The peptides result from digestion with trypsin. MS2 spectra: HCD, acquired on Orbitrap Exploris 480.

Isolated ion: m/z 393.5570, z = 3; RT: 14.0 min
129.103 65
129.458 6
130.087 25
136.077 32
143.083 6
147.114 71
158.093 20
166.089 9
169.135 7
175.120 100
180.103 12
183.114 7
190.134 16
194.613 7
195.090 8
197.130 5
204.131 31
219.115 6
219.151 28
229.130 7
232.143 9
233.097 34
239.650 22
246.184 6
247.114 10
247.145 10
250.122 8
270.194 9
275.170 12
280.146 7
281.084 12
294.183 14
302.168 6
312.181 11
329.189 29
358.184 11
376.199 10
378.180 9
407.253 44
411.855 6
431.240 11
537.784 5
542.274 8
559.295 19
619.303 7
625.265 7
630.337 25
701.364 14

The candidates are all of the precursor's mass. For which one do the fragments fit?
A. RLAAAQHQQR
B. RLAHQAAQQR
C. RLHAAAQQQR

The peptide is RLHAAAQQQR (C). b and y ions that find a matching peak: 3 for A, 5 for B and 10 for C.

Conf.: 0.99
Fragment annotation:
y1: 175.120
y3: 431.240
y4: 559.295
y5: 630.337
y6: 701.364
b2: 270.194
b3: 407.253
b3²⁺: 204.131
b4²⁺: 239.650
b5²⁺: 275.170
y1-NH3: 158.093
y4-NH3: 542.274